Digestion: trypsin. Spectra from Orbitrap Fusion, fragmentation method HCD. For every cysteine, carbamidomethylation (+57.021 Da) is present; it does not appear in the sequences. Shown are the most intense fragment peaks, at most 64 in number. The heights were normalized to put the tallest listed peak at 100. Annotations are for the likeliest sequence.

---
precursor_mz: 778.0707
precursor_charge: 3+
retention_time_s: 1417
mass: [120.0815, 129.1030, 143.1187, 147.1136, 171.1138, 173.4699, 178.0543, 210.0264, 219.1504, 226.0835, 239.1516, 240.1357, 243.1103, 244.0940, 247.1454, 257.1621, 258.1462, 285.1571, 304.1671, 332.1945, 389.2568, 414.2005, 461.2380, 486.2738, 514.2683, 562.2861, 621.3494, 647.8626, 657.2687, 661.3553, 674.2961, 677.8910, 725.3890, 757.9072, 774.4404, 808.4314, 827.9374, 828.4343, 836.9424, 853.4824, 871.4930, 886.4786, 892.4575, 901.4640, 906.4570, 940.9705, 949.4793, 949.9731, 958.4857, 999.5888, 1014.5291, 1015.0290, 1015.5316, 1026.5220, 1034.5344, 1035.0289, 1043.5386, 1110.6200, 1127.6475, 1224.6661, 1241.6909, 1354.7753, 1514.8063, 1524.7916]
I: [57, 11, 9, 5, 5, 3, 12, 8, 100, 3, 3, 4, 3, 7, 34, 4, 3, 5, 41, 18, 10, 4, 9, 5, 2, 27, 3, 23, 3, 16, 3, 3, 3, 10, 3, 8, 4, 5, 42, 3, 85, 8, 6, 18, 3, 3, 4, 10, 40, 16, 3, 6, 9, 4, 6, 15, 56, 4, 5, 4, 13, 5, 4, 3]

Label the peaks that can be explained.
147.1136,y_1 +K
332.1945,y_3 +GQ
461.2380,y_4 +E
562.2861,y_5 +T
661.3553,y_6 +V
774.4404,y_7 +I
871.4930,y_8 +P
999.5888,y_9 +K
1127.6475,y_10 +Q
1241.6909,y_11 +N
621.3494,y_11(2+)
1354.7753,y_12 +L
677.8910,y_12(2+)
1514.8063,y_13 +C
757.9072,y_13(2+)
808.4314,y_14(2+) +T
836.9424,y_15(2+) +G
901.4640,y_16(2+) +E
958.4857,y_17(2+) +N
1015.0290,y_18(2+) +L
1043.5386,y_19(2+) +G
247.1454,b_2 +FV
304.1671,b_3 +G
129.1030,y_1-H2O
257.1621,y_2-H2O
258.1462,y_2-NH3
853.4824,y_8-H2O
1110.6200,y_10-NH3
1224.6661,y_11-NH3
827.9374,y_15-H2O(2+)
828.4343,y_15-NH3(2+)
892.4575,y_16-H2O(2+)
949.4793,y_17-H2O(2+)
949.9731,y_17-NH3(2+)
1034.5344,y_19-H2O(2+)
1035.0289,y_19-NH3(2+)
514.2683,b_5-NH3
219.1504,a_2
143.1187,int. GL-CO
171.1138,int. GL
226.0835,int. NE-H2O
243.1103,int. NQ
244.0940,int. NE
285.1571,int. GLN
414.2005,int. GLNE
120.0815,imm(F)
1015.5316,y_18(2+) iso1

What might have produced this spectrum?
#1 FVGLNEGTCLNQKPIVTEGQK, high, 99%

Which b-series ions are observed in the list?
b2 and b3.